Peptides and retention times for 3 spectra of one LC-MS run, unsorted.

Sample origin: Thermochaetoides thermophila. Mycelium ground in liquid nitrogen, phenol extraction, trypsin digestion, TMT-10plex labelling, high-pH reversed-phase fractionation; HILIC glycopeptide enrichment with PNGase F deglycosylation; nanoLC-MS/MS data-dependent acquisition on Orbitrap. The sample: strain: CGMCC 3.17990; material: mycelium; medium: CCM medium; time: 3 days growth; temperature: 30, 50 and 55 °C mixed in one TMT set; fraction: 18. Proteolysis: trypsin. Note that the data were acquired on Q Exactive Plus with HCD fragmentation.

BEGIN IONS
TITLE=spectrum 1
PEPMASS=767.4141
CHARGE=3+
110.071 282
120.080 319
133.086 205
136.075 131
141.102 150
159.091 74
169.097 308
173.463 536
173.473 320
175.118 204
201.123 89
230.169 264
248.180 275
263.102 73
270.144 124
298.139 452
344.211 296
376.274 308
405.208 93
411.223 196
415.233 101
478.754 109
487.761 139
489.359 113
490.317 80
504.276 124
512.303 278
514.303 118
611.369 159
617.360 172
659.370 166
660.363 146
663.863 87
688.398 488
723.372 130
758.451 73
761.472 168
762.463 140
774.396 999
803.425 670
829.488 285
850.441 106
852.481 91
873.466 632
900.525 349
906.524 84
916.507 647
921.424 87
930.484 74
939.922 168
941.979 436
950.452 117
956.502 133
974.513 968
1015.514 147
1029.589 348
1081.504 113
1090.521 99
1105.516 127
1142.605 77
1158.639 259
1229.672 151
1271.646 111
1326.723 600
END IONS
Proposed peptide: (+229.16)-NPAFDVTPAELIDAIVTER, 99%
Peak assignments: 175.118: y1 +R | 405.208: y3 +TE | 504.276: y4 +V | 617.360: y5 +I | 688.398: y6 +A | 803.425: y7 +D | 916.507: y8 +I | 1029.589: y9 +L | 1158.639: y10 +E | 1229.672: y11 +A | 1326.723: y12 +P | 663.863: y12++ | 930.484: y17++ | 344.211: b1 +(+229.16)-N | 512.303: b3 +PA | 659.370: b4 +F | 774.396: b5 +D | 873.466: b6 +V | 974.513: b7 +T | 1142.605: b9 +PA | 1271.646: b10 +E | 956.502: b7-H2O | 141.102: PA-CO internal | 169.097: PA internal | 201.123: VT internal | 263.102: FD internal | 270.144: TPA internal | 298.139: PAE internal | 411.223: PAEL internal | 120.080: immonium F | 230.169: whole tag
Elution time: 37.6 minutes

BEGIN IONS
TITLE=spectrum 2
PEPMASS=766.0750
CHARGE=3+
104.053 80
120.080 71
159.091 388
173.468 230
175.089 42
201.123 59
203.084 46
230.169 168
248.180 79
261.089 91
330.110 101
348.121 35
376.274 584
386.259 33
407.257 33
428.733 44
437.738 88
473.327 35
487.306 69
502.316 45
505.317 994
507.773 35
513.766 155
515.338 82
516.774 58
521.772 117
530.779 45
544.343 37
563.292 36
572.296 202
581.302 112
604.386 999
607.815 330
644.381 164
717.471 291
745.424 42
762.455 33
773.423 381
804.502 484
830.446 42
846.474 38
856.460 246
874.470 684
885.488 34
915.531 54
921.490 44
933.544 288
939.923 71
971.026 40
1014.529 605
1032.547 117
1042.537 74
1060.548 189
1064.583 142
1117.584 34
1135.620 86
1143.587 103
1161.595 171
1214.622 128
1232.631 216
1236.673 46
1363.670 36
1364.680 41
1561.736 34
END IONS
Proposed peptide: (+229.16)-ATIQ(+0.98)ETWTAMESLVEK(+229.16), 99%
Peak assignments: 376.274: y1 +K(+229.16) | 505.317: y2 +E | 604.386: y3 +V | 717.471: y4 +L | 804.502: y5 +S | 933.544: y6 +E | 1064.583: y7 +M | 1135.620: y8 +A | 1236.673: y9 +T | 515.338: b3 +(+229.16)-ATI | 644.381: b4 +Q(+0.98) | 773.423: b5 +E | 874.470: b6 +T | 1060.548: b7 +W | 1161.595: b8 +T | 1232.631: b9 +A | 1363.670: b10 +M | 487.306: y2-H2O | 915.531: y6-H2O | 856.460: b6-H2O | 1042.537: b7-H2O | 1143.587: b8-H2O | 1214.622: b9-H2O | 1561.736: b12-H2O | 745.424: a5 | 846.474: a6 | 1032.547: a7 | 175.089: AM-CO internal | 201.123: SL internal | 203.084: AM internal | 261.089: ME internal | 330.110: MES-H2O internal | 348.121: MES internal | 104.053: immonium M | 159.091: immonium W | 230.169: whole tag | 1364.680: b10 isotope
Elution time: 36.1 minutes

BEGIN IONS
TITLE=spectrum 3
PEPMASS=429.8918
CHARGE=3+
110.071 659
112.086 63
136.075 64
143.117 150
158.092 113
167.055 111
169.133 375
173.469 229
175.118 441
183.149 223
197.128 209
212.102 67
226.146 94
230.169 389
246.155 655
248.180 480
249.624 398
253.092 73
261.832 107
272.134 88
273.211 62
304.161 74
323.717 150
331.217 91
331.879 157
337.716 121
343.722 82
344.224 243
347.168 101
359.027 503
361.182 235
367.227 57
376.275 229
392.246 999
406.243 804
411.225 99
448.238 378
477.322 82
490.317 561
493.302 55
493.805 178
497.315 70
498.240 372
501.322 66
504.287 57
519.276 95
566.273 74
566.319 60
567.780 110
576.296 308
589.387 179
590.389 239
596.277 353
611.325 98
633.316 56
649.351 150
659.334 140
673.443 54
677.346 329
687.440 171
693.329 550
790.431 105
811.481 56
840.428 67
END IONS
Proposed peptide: (+229.16)-W(+31.99)AGTLHDAR, 90%
Peak assignments: 175.118: y1 +R | 246.155: y2 +A | 361.182: y3 +D | 498.240: y4 +H | 249.624: y4++ | 611.325: y5 +L | 840.428: y8 +AGT | 448.238: b1 +(+229.16)-W(+31.99) | 519.276: b2 +A | 576.296: b3 +G | 677.346: b4 +T | 790.431: b5 +L | 158.092: y1-NH3 | 659.334: b4-H2O | 649.351: a4 | 110.071: immonium H | 112.086: immonium R-NH3 | 230.169: whole tag
Elution time: 8.3 minutes